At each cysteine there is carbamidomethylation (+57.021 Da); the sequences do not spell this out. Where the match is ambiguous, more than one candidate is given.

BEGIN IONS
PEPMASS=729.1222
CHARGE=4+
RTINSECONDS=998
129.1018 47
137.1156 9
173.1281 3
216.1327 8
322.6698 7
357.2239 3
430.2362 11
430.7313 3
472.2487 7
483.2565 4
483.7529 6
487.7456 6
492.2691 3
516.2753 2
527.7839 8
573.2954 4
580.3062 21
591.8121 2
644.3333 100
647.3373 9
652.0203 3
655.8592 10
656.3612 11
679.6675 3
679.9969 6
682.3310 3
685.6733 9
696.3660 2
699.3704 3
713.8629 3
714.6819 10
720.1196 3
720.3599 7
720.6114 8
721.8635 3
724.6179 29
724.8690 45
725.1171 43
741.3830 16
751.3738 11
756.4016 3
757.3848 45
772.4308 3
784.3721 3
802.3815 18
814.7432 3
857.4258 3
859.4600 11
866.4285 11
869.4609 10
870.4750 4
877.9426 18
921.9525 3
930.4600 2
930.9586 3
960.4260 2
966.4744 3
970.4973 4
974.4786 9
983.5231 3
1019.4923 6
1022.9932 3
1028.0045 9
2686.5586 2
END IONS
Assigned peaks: 173.1281 (a2) | 216.1327 (internal KS) | 322.6698 (y6^2) | 357.2239 (b3) | 430.2362 (y8^2) | 472.2487 (b4) | 483.2565 (b9-H2O^2) | 483.7529 (b9-NH3^2) | 487.7456 (y9^2) | 492.2691 (b9^2) | 527.7839 (b10^2) | 573.2954 (b5) | 580.3062 (y11^2) | 591.8121 (b11^2) | 644.3333 (y6) | 647.3373 (b18^3) | 655.8592 (b12^2) | 656.3612 (b12^2+i) | 682.3310 (y19^3) | 685.6733 (b19^3) | 699.3704 (b13^2) | 714.6819 (b20^3) | 724.6179 (prec-H2O^4) | 724.8690 (prec-NH3^4) | 725.1171 (prec-NH3^4+i) | 741.3830 (b7) | 756.4016 (b14^2) | 757.3848 (b21^3) | 772.4308 (y7) | 802.3815 (y15^2) | 814.7432 (y23^3) | 857.4258 (y16-H2O^2) | 859.4600 (y8) | 866.4285 (y16^2) | 877.9426 (b16^2) | 921.9525 (y17-NH3^2) | 930.4600 (y17^2) | 930.9586 (y17^2+i) | 970.4973 (b18^2) | 974.4786 (y9) | 983.5231 (b9) | 1019.4923 (b19-NH3^2) | 1022.9932 (y19^2) | 1028.0045 (b19^2)
Likeliest peptide: SIRDTPAKNAQKSNQN[+0.9840]GKDSKPSSTPR (fairly high)
Calculated monoisotopic mass: 2912.4700 Da; Error: -3.5 ppm; Matched intensity: 80%; From protein: Nucleophosmin (NPM1, P06748); Residues: 195-221; Taxon: Homo sapiens; Measured neutral mass: 2912.460 Da

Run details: In terms of species, the sample is from Homo sapiens. Recorded for this sample: material: cell lysate; method: SILAC, Q Exactive; silac pair: MCF-10A vs MCF-7. Peptides were produced with trypsin as the protease. MS2 fragmentation method: HCD.